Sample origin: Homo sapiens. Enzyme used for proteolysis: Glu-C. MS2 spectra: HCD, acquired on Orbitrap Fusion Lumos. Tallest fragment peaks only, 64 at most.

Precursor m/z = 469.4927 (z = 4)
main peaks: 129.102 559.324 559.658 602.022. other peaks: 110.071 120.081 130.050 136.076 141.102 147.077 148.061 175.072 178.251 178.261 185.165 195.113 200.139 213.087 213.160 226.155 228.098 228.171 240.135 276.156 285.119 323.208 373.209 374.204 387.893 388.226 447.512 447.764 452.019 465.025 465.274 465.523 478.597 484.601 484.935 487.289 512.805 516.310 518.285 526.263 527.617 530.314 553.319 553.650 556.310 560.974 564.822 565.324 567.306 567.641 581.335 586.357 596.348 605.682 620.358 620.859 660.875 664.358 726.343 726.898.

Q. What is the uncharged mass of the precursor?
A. Computed: 1873.942 Da. Method: (m/z − 1.00728) × 4.

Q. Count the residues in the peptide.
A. It has 17 residues.

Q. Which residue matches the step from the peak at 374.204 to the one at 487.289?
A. A difference of 113.085 is observed; it matches leucine or isoleucine (L/I), residue mass 113.084.

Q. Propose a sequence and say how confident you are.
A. SSAKIVKPNGEKPDEFE
Certainty: 99%

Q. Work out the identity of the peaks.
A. 120.081 F immonium | 130.050 y1-H2O+ | 147.077 a2+ | 148.061 y1+ | 175.072 b2+ | 228.098 b3-H2O+ | 374.204 b4+ | 484.601 b14+++ | 484.935 b14+++ 13C | 487.289 b5+ | 527.617 b15+++ | 556.310 b11++ | 567.641 y15+++ | 586.357 b6+ | 620.358 b12++ | 620.859 b12++ 13C